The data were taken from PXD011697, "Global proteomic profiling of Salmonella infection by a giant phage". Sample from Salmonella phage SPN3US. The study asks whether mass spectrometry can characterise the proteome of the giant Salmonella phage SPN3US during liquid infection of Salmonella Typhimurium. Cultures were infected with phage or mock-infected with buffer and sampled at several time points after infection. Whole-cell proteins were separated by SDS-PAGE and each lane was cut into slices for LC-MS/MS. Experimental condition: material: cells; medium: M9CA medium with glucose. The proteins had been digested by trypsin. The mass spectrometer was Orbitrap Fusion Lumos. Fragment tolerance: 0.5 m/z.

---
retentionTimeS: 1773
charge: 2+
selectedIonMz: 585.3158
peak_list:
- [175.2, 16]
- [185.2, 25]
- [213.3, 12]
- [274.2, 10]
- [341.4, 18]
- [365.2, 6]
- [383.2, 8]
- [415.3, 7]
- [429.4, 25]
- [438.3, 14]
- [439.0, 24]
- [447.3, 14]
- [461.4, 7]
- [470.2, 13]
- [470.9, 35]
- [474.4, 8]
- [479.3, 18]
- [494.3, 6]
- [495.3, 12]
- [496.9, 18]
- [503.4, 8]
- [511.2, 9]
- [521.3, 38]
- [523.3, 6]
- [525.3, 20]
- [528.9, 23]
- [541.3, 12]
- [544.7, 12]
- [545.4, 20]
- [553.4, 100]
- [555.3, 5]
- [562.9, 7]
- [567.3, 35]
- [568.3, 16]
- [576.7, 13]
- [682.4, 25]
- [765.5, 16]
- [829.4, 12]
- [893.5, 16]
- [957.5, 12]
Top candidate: IVQM[Oxidation]HANK[Carbamidomethyl]R
Certainty: 70%
Identified fragments:
- y5, 682.4
- a2, 185.2
- y8++, 528.9
- y4, 545.4
- b3, 341.4
- y7++, 479.3
- y1, 175.2
- b4-H2O, 470.2
- prec-H2O++, 576.7
- b2, 213.3
- y6, 829.4
- y7, 957.5
- y3, 474.4
- y6++, 415.3